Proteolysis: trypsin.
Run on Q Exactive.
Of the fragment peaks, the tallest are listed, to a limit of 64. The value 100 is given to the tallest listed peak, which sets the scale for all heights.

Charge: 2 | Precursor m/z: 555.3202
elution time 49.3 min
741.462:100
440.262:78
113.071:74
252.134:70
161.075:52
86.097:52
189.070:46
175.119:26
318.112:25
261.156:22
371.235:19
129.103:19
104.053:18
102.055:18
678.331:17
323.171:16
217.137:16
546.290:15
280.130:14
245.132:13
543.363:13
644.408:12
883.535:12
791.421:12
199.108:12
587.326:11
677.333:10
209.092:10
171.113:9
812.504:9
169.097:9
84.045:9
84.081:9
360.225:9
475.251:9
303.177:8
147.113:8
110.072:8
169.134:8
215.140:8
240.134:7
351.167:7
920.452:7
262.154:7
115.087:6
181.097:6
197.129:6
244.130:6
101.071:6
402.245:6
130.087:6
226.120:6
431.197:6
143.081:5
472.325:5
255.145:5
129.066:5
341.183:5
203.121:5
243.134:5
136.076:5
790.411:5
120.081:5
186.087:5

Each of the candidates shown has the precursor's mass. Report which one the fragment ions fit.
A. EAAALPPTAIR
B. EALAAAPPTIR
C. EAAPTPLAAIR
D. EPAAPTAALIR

D, EPAAPTAALIR. How many b and y ions does each candidate match? 1 for A, 1 for B, 4 for C and 8 for D.

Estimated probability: 99%
Fragment assignments: 84.05 Imm-E-H2O, 86.10 Imm-L/I, 102.06 a1, 175.12 y1, 199.11 a2, 209.09 b2-H2O, 226.12 TAA-H2O internal, 240.13 PAA internal, 244.13 TAA internal, 280.13 b3-H2O, 341.18 AAPT internal, 351.17 b4-H2O, 371.24 y7 2+, 472.33 y4, 543.36 y5, 644.41 y6, 741.46 y7, 812.50 y8, 883.54 y9
Likely also present: GMELMADVNK, 2+, precursor 554.26. Ions: 147.11 y1, 189.07 b2, 261.16 y2, 318.11 b3, 360.23 y3, 431.20 b4, 475.25 y4, 546.29 y5, 677.33 y6, 790.41 y7